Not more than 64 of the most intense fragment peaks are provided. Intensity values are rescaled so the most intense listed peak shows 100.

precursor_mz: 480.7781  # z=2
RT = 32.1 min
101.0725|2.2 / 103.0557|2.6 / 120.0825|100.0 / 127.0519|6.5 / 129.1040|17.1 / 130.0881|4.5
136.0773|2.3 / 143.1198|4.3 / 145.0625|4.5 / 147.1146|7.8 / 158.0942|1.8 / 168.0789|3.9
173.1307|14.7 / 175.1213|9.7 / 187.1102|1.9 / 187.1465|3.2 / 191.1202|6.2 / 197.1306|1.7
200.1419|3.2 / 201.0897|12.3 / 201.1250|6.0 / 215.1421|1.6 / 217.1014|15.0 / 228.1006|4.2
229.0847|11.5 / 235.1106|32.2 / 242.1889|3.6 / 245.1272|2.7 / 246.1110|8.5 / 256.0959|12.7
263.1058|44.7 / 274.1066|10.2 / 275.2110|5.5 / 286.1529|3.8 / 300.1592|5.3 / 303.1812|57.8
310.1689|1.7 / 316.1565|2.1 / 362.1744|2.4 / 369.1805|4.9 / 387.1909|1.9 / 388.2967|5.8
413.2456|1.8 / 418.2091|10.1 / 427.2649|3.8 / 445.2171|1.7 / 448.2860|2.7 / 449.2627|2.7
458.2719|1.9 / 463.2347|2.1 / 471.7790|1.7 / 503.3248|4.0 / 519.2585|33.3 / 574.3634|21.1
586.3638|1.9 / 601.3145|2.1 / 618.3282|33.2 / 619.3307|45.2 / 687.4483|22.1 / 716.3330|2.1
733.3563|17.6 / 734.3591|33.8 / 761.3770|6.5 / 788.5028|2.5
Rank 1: (+57.02)-DTIADLKK
Probability: 0.75
Other candidates: D(+57.02)TIADLKK, 0.15
Measured neutral mass: 959.542 Da
Ions assigned under the best match: 147.1146 -> y1, 275.2110 -> y2, 388.2967 -> y3, 503.3248 -> y4, 574.3634 -> y5, 687.4483 -> y6, 788.5028 -> y7, 274.1066 -> b2, 387.1909 -> b3, 129.1040 -> y1-H2O, 130.0881 -> y1-NH3, 256.0959 -> b2-H2O, 369.1805 -> b3-H2O, 145.0625 -> a1, 246.1110 -> a2

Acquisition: Conditions of this sample: material: bacterial cells; medium: meat simulation medium; time: exponential growth phase. The protease here was trypsin. Data were collected with HCD fragmentation on Q Exactive HF-X.